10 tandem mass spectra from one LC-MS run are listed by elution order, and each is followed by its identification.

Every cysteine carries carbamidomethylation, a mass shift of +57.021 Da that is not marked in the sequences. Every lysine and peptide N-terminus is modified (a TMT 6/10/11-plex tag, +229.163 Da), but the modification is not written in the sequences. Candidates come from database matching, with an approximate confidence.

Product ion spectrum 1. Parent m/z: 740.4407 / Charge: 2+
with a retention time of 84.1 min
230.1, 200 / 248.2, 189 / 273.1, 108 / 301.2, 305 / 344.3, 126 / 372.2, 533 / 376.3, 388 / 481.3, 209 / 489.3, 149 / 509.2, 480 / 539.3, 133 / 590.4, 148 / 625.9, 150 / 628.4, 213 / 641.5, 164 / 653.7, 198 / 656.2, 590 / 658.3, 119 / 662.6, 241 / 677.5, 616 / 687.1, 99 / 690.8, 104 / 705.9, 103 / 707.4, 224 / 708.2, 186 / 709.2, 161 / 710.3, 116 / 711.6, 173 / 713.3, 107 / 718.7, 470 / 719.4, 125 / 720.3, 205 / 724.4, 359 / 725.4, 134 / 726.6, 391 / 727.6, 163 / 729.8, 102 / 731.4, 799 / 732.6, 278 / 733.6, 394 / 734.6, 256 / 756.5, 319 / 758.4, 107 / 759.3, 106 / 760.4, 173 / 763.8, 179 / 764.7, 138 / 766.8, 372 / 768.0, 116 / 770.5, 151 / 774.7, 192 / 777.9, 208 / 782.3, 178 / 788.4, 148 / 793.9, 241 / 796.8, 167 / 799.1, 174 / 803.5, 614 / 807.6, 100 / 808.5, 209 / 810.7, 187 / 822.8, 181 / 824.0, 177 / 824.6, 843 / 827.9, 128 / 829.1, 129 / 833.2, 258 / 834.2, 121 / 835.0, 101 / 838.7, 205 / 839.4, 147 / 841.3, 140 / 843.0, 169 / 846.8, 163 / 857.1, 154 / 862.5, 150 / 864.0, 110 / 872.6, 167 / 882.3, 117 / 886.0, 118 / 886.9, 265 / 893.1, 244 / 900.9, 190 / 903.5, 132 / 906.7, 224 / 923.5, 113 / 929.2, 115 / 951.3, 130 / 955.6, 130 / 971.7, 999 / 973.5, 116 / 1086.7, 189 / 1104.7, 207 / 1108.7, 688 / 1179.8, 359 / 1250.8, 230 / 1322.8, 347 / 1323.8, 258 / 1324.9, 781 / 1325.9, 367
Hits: {"AAHFFSTLK": "firm"}
Assigned peaks:
273.1	a1
301.2	b1
344.3	a2
372.2	b2
376.3	y1
481.3	a3
489.3	y2
509.2	b3
590.4	y3
656.2	b4
677.5	y4
731.4	precursor-H2O^2
803.5	b5
807.6	y5-NH3
824.6	y5
872.6	b6-H2O
971.7	y6
1086.7	b8-H2O
1104.7	b8
1108.7	y7
1179.8	y8

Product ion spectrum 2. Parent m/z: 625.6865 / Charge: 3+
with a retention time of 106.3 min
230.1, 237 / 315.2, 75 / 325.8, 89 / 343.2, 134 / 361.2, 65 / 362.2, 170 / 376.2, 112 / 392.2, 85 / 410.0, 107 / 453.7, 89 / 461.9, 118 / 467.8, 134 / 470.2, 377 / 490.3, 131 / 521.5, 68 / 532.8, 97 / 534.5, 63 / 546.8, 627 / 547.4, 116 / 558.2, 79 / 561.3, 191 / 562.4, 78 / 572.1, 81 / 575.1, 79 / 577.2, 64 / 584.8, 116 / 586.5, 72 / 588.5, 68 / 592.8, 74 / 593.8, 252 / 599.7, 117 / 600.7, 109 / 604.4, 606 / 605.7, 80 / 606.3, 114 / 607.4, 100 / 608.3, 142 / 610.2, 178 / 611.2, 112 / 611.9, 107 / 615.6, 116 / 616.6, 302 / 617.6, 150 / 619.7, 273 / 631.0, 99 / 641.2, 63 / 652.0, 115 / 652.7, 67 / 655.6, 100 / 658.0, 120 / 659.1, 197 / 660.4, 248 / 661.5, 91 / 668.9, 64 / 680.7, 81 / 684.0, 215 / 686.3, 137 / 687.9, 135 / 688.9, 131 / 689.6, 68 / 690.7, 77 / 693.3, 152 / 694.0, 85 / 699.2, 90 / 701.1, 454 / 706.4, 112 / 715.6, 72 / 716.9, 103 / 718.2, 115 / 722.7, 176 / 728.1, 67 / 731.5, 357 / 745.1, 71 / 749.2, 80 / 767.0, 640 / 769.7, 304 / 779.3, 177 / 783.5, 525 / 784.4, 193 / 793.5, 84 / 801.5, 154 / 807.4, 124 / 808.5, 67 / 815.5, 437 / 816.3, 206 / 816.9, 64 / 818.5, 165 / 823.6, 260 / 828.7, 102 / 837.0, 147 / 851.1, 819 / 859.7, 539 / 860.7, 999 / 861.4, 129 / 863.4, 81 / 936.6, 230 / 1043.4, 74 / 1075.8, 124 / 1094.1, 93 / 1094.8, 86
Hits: {"LFAVFERPQGSPAAR": "firm"}
Assigned peaks:
315.2	a1
343.2	b1
392.2	y8^2
470.2	y9^2
490.3	b2
546.8	b7^2
558.2	y6
561.3	b3
562.4	b3 M+1
586.5	b8-H2O^2
608.3	y11^2
658.0	y12^2
660.4	b4
661.5	b4 M+1
686.3	y7
687.9	b10^2
693.3	y13^2
731.5	b11^2
767.0	y14^2
783.5	y8
784.4	y8 M+1
807.4	b5
808.5	b5 M+1
815.5	b13^2
851.1	b14^2
936.6	b6

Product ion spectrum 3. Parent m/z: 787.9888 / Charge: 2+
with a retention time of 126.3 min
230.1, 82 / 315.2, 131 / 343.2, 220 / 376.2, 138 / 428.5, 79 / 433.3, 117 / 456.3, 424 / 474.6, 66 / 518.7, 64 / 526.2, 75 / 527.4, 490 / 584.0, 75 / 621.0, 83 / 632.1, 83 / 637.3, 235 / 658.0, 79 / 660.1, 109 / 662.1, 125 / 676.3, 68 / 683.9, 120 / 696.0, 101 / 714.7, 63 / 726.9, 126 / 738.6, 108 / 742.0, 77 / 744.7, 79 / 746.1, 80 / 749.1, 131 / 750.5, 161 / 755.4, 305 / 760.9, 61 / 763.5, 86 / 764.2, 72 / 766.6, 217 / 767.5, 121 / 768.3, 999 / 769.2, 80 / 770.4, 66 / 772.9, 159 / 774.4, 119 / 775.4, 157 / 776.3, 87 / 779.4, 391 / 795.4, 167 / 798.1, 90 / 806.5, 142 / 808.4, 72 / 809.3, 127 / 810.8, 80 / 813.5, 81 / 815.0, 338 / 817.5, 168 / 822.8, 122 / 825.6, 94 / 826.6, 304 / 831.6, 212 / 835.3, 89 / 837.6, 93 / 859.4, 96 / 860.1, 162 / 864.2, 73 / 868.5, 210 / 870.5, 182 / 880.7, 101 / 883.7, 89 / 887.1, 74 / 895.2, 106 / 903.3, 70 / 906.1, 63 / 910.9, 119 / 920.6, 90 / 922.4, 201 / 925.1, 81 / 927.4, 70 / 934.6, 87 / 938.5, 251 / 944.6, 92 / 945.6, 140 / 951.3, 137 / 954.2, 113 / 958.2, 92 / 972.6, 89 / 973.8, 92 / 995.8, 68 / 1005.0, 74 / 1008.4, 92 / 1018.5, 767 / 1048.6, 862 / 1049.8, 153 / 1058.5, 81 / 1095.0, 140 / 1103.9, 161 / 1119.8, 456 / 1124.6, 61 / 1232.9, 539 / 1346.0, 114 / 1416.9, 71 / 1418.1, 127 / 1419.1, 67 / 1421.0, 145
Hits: {"IIAPNSIGFGK": "firm"}
Assigned peaks:
315.2	a1
343.2	b1
376.2	y1
428.5	a2
433.3	y2
456.3	b2
527.4	b3
637.3	y4
738.6	b5
750.5	y5
779.4	precursor-H2O^2
808.4	b6-NH3
825.6	b6
837.6	y6
920.6	b7-H2O
938.5	b7
995.8	b8
1048.6	y8
1049.8	y8 M+1
1119.8	y9
1124.6	b9-H2O
1232.9	y10

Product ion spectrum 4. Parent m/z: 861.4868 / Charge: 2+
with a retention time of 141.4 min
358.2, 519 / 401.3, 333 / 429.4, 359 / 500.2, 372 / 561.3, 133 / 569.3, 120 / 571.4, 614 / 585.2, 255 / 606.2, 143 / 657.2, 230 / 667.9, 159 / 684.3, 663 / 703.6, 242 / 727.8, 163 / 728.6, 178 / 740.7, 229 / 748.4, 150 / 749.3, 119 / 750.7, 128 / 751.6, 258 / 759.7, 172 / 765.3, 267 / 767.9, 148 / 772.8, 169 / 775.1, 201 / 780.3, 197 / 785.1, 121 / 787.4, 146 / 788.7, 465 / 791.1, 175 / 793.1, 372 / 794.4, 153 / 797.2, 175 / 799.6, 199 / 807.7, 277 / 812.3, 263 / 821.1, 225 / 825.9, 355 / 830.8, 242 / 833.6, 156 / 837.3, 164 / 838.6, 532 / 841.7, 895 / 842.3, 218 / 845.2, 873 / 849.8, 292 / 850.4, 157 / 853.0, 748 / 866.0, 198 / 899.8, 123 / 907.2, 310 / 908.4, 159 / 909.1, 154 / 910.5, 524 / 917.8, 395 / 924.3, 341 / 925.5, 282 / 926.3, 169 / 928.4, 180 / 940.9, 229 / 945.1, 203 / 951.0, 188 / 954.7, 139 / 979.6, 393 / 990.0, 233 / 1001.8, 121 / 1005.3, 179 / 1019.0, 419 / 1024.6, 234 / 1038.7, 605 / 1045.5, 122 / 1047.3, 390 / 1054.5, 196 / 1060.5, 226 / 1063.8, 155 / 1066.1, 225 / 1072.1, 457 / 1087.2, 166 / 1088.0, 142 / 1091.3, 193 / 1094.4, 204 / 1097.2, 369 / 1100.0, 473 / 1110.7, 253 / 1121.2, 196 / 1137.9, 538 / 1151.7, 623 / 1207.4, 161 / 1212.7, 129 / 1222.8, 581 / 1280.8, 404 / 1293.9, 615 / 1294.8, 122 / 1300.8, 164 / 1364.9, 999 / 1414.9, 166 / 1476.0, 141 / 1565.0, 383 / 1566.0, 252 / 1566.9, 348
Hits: {"QAAAIILNIYCSR": "good"}
Assigned peaks:
358.2	b1
401.3	a2
429.4	b2
500.2	b3
571.4	b4
585.2	y4
684.3	b5
794.4	y6-H2O
812.3	y6
853.0	precursor-H2O^2
1024.6	b8
1038.7	y8
1137.9	b9
1151.7	y9
1222.8	y10
1293.9	y11
1294.8	y11 M+1
1300.8	b10
1364.9	y12

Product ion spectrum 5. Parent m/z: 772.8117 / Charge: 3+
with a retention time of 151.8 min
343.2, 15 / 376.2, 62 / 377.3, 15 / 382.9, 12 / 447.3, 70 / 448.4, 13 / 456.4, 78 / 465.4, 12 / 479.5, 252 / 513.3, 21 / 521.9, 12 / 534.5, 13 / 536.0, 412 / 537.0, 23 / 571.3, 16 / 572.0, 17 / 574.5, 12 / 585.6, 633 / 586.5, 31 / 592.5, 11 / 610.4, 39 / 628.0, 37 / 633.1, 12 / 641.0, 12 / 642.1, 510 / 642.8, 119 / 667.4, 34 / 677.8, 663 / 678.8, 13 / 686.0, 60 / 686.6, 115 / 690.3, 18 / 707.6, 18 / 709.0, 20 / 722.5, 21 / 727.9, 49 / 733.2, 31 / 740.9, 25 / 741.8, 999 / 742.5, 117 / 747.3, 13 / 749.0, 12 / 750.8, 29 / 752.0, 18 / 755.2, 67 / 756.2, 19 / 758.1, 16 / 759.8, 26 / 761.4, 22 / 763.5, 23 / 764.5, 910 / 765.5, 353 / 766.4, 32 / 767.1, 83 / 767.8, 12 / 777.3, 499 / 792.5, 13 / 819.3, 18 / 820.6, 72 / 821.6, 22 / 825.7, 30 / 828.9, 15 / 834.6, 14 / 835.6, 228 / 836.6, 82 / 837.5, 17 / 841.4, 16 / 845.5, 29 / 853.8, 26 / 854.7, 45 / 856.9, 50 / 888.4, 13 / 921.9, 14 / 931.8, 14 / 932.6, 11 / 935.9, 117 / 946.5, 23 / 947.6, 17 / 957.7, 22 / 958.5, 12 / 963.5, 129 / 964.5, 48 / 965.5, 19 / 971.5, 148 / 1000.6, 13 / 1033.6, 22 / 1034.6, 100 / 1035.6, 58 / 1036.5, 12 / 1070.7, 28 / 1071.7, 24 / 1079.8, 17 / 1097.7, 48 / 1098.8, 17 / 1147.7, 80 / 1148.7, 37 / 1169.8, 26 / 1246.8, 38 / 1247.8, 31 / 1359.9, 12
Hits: {"LLPPGIHIVIAQAPGYAK": "firm"}
Assigned peaks:
376.2	y1
377.3	y1 M+1
447.3	y2
448.4	y2 M+1
456.4	b2
479.5	b7^2
536.0	b8^2
585.6	b9^2
610.4	y3
642.1	b10^2
667.4	y4
677.8	b11^2
741.8	b12^2
764.5	y5
765.5	y5 M+1
767.1	precursor-H2O^3
777.3	b13^2
820.6	b6
821.6	b6 M+1
835.6	y6
836.6	y6 M+1
935.9	b16^2
946.5	y7-NH3
947.6	y7-NH3 M+1
957.7	b7
963.5	y7
964.5	y7 M+1
971.5	b17^2
1034.6	y8
1035.6	y8 M+1
1070.7	b8
1147.7	y9
1148.7	y9 M+1
1169.8	b9
1246.8	y10
1247.8	y10 M+1

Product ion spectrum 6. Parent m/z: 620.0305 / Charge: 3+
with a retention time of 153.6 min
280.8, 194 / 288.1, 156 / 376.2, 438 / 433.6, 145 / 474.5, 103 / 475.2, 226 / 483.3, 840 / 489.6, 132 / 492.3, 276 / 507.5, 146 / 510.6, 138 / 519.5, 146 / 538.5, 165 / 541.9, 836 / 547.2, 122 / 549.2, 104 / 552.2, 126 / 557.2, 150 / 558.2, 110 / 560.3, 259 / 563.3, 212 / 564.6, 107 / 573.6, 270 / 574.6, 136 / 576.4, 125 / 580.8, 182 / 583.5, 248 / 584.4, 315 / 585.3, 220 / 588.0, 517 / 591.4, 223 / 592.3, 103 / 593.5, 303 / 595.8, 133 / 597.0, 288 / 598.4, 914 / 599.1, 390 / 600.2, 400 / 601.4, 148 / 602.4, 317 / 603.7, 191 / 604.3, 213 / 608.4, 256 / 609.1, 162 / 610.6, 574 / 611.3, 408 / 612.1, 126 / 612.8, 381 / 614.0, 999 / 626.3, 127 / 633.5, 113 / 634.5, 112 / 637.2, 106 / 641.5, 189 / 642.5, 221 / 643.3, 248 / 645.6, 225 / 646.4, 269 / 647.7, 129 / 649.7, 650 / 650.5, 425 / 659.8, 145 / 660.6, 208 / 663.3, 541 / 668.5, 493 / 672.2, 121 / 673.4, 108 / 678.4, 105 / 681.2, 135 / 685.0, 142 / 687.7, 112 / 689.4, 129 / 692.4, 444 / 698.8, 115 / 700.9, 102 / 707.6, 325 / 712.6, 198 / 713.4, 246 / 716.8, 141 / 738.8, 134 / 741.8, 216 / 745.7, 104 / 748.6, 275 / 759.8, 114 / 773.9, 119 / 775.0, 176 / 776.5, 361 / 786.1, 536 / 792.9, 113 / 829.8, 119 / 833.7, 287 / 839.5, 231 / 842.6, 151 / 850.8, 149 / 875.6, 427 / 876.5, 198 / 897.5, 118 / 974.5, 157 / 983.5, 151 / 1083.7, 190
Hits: {"QLLQATVVLCQSLR": "good"}
Assigned peaks:
288.1	y2
483.3	b7-H2O^2
492.3	b7^2
538.5	y9^2
541.9	b8^2
584.4	b3
598.4	b9^2
614.0	precursor-H2O^3
663.3	y5
712.6	b4
776.5	y6
786.1	b12^2
842.6	b13^2
875.6	y7
876.5	y7 M+1
974.5	y8
983.5	b7

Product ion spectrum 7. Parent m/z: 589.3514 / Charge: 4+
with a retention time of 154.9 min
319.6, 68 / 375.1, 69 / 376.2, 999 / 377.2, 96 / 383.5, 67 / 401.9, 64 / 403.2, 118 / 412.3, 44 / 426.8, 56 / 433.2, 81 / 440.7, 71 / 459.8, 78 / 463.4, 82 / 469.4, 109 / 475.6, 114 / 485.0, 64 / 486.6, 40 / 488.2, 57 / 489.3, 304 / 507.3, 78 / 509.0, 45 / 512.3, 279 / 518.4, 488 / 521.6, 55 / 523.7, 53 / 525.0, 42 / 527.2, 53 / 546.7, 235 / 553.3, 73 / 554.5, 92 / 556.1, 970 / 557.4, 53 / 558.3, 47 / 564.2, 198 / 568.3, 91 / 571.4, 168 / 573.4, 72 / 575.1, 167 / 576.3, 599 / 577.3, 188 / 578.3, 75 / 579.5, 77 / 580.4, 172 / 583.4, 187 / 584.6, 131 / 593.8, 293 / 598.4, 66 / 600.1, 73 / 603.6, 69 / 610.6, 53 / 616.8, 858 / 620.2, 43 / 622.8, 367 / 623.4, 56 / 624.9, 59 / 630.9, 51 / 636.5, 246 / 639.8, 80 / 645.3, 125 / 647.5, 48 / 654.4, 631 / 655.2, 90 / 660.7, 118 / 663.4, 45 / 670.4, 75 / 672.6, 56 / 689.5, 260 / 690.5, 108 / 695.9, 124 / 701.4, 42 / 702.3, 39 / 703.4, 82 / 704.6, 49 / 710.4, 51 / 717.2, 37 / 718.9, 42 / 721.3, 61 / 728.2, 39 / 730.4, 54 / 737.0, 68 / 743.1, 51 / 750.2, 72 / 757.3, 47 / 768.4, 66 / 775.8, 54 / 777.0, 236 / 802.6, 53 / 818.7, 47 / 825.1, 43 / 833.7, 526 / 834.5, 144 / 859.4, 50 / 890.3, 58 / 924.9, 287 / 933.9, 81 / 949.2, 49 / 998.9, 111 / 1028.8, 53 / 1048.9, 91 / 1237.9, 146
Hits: {"SLAHLETLSHSFILSLK": "firm"}
Assigned peaks:
376.2	y1
377.2	y1 M+1
469.4	b11^3
489.3	y2
518.4	b12^3
556.1	b13^3
576.3	y3
577.3	y3 M+1
593.8	b14^3
622.8	b15^3
630.9	y9^2
660.7	b16^3
689.5	y4
690.5	y4 M+1
703.4	b11^2
777.0	b12^2
833.7	b13^2
933.9	b15^2

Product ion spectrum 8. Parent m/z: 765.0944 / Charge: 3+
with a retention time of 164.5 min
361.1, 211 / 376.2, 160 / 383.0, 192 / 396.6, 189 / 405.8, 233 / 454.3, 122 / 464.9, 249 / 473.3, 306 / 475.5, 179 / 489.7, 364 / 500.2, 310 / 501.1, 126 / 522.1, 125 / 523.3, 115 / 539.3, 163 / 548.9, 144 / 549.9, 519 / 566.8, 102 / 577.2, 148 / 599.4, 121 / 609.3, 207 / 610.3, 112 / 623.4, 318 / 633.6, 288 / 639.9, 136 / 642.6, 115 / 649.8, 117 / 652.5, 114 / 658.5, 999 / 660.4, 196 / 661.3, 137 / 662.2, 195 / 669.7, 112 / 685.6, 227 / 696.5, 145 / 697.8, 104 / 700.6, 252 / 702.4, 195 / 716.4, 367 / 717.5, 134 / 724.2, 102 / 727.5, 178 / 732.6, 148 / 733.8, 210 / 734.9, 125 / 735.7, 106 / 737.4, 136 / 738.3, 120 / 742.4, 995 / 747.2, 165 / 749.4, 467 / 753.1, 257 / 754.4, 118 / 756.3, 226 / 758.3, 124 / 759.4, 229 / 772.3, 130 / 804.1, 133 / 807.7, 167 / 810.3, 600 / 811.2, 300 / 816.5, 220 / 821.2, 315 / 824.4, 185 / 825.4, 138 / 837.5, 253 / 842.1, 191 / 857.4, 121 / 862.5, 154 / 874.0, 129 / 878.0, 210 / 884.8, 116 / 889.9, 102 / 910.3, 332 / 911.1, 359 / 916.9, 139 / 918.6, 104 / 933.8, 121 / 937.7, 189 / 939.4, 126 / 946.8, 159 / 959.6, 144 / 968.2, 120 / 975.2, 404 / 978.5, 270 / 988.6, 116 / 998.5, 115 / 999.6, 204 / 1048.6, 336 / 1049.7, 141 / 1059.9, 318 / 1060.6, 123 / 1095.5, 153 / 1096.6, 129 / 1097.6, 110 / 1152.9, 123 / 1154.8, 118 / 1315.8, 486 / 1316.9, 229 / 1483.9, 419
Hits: {"SPSHTAPAPGLWLSGFGLLR": "firm"}
Assigned peaks:
405.8	b6^2
454.3	b7^2
473.3	a3
489.7	b8^2
566.8	b10^2
623.4	b11^2
658.5	y12^2
716.4	b12^2
742.4	y14^2
749.4	y7
759.4	precursor-H2O^3
810.3	b6
811.2	b6 M+1
816.5	b14^2
862.5	y8
918.6	b16^2
978.5	b8
1048.6	y9
1049.7	y9 M+1
1059.9	b19^2
1315.8	y12
1316.9	y12 M+1
1483.9	y14

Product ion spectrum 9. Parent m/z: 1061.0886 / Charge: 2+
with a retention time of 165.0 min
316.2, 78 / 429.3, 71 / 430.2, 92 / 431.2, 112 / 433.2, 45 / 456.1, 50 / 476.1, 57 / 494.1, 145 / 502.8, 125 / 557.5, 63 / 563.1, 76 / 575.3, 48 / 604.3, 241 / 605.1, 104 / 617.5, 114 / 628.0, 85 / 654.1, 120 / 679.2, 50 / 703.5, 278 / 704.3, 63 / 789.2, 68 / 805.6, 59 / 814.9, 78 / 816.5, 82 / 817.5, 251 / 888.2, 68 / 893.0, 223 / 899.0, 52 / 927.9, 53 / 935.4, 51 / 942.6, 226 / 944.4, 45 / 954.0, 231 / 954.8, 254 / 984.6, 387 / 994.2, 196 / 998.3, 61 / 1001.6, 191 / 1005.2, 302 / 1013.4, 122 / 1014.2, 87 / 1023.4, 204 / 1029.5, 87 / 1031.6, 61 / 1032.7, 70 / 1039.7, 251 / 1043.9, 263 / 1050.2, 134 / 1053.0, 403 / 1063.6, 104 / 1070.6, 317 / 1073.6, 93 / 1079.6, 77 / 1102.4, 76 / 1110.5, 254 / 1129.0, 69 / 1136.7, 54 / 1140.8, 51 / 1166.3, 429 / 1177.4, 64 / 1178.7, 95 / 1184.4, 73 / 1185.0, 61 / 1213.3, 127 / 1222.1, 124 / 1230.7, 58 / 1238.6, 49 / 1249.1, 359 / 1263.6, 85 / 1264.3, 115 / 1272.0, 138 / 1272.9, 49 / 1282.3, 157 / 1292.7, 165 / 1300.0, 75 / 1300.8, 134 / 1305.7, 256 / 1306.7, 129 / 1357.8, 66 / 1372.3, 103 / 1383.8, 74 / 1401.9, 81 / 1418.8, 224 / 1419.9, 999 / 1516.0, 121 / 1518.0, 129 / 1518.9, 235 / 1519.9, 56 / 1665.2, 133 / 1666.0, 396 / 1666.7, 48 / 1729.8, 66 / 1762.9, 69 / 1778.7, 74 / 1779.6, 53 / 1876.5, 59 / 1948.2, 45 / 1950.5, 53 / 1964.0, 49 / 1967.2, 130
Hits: {"NIFVLQQNLTNITMSR": "firm"}
Assigned peaks:
316.2	a1
429.3	a2
476.1	y4-H2O
494.1	y4
604.3	b3
703.5	b4
816.5	b5
935.4	y8
944.4	b6
1031.6	y9-H2O
1032.7	y9-NH3
1053.0	precursor-NH3^2
1300.0	b9
1305.7	y11
1306.7	y11 M+1
1383.8	b10-NH3
1418.8	y12
1518.0	y13

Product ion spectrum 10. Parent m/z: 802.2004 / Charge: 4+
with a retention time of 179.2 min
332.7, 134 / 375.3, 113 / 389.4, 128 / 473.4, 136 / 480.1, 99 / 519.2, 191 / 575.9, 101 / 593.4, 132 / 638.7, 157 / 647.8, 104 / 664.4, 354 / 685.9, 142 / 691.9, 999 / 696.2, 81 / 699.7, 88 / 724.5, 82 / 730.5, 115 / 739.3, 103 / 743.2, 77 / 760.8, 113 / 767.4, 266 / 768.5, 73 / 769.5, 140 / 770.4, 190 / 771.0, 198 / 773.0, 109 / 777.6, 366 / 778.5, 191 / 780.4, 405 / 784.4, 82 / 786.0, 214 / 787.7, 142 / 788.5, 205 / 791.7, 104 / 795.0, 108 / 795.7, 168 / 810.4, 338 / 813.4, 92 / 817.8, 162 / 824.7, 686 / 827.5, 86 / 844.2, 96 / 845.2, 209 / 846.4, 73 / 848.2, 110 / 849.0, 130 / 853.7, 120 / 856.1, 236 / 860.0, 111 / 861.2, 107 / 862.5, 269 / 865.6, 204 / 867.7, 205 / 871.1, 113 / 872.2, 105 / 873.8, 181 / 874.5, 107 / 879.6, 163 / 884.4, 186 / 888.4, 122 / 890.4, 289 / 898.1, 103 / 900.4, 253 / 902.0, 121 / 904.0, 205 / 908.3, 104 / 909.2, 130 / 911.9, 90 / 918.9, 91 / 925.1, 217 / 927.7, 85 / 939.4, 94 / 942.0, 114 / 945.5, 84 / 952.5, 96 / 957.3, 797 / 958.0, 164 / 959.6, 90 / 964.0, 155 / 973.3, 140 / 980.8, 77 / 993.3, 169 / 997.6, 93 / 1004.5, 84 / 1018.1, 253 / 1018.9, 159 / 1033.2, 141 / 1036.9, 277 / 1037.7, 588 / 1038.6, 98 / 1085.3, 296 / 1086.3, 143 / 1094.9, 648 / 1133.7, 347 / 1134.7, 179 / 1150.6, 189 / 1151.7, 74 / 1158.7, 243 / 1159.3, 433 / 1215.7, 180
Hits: {"HILAILQDCPSLRPPIDHLCELLPR": "good"}
Assigned peaks:
389.4	b5^2
593.4	b3
664.4	b4
691.9	y17^3
777.6	b5
778.5	b5 M+1
810.4	y20^3
900.4	y7
957.3	y16^2
1085.3	b17^2
1094.9	y18^2
1133.7	b8
1134.7	b8 M+1
1158.7	y19^2

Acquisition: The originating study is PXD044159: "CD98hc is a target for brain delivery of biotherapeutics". Material from Homo sapiens was analysed. The study engineers an Fc-based transport vehicle binding CD98hc (SLC3A2) to carry antibodies across the blood-brain barrier, and characterises its kinetics and biodistribution in knock-in mice and cynomolgus monkeys. These runs are TMT-multiplexed proteomics of isolated brain vessels (capillaries), likely used to profile membrane transporter targets such as CD98hc at the blood-brain barrier. The runs are two TMT sets, each split into 8 high-pH fractions. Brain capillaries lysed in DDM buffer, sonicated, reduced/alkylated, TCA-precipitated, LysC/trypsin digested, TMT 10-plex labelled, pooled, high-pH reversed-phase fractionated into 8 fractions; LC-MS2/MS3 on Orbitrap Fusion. Protein digestion was performed with trypsin. Instrument: Orbitrap Fusion (fragmentation by CID). MS2 resolution: low (0.5 m/z tolerance).